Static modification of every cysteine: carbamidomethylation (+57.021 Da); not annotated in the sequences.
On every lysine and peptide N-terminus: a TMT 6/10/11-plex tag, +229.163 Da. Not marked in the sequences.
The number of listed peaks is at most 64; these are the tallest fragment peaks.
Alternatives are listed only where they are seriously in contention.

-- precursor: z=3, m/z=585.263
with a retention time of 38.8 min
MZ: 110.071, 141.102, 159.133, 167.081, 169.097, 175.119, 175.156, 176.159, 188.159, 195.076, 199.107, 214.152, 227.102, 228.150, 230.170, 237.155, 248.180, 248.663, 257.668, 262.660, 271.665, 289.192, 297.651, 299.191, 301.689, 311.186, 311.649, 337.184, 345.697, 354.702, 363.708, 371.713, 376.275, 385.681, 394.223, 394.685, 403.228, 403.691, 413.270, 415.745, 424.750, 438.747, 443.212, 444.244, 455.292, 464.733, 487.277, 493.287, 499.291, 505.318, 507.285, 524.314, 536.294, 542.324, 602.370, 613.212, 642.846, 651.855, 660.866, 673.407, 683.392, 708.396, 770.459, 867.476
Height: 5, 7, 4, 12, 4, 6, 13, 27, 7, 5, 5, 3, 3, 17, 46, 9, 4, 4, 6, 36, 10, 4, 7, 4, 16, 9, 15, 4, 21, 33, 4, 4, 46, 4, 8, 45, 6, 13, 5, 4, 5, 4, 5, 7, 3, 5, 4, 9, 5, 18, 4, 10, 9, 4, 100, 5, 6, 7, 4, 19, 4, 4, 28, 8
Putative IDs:
* S[Phospho]RS[Phospho]PS[Phospho]PAPEK (highly likely)
Backbone bonds with an ion: 5 of 9 | Protein: Serine/arginine repetitive matrix protein 1 (SRRM1, Q8IYB3) | Position in protein: 207-216 | Species: Homo sapiens | Residues whose order the peaks leave open: S1-S5
Peak identities: y3 = 602.370, y1 = 376.275, whole tag = 230.170, y5 = 770.459, y4 = 673.407, y2 = 505.318, b2-H3PO4 2+ = 228.150, y3 2+ = 301.689, b3-H3PO4 2+ = 311.649, b2-H3PO4 = 455.292

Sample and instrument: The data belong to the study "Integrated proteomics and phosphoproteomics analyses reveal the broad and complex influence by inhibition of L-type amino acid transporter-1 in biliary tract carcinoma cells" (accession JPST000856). The sample was obtained from Homo sapiens. The sample: strain: KKU-100; material: biliary tract cancer cells; extract: IMAC phosphopeptide enrichment. Peptides were produced with trypsin as the protease. Analysis was carried out on Q Exactive.